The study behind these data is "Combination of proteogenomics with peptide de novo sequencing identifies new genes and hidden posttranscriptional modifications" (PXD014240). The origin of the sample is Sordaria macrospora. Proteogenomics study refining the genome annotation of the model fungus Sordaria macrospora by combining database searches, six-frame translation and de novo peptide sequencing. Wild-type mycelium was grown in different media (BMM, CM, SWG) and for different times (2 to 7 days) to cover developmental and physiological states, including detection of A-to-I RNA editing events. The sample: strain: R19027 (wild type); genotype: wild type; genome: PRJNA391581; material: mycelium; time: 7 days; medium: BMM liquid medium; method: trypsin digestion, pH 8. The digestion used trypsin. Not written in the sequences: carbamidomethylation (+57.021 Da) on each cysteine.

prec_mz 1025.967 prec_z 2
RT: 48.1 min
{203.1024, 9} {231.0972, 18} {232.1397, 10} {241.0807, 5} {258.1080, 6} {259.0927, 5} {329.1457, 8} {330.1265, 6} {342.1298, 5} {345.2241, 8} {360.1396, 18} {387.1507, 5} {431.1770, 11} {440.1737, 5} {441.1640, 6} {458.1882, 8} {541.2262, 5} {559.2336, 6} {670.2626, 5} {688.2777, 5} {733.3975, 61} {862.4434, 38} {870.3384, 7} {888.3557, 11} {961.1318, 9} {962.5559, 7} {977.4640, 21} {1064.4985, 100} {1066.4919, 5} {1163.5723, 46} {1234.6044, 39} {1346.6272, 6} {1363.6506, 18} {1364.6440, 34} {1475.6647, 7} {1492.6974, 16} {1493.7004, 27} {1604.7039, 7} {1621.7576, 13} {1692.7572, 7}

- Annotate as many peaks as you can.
  - 1064.50: y10
- 733.40: y7
- 1163.57: y11
- 1234.60: y12
- 862.44: y8
- 1493.70: y14 iso1
- 977.46: y9
- 1363.65: y13
- 231.10: b2
- 360.14: b3
- 1492.70: y14
- 431.18: b4
- 888.36: b8
- 232.14: y2
- 203.10: a2
- 345.22: y3
- 458.19: int(EEAQ)
- 329.15: int(EAQ)
- 870.34: b8-H2O
- 1475.66: y14-NH3
- 330.13: int(EEA)
- 258.11: int(QE)
- 1346.63: y13-NH3
- 559.23: b5
- 541.23: b5-H2O
- 387.15: int(QEE)
- 342.13: b3-H2O
- 670.26: b6-H2O
- 259.09: int(EE)
- 241.08: int(EE-H2O)
- 688.28: b6

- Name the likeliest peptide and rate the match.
  TEEAQEEAVSDEPSGFLGR
Estimated probability: 0.99